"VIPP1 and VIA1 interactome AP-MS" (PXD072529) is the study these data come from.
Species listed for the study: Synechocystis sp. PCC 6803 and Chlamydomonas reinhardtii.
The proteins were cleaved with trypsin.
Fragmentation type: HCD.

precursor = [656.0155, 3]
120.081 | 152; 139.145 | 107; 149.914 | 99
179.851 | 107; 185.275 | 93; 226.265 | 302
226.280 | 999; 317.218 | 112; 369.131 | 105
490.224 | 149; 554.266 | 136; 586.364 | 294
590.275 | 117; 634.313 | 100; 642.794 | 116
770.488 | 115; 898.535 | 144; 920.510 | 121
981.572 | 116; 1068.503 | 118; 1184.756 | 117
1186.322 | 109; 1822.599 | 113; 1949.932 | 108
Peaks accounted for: 586.36: y6 | 898.54: y9 | 1068.50: b13 | 770.49: y8
Possible sequences:
* LPEGAAAADGSGAQLAAVGALR (60%)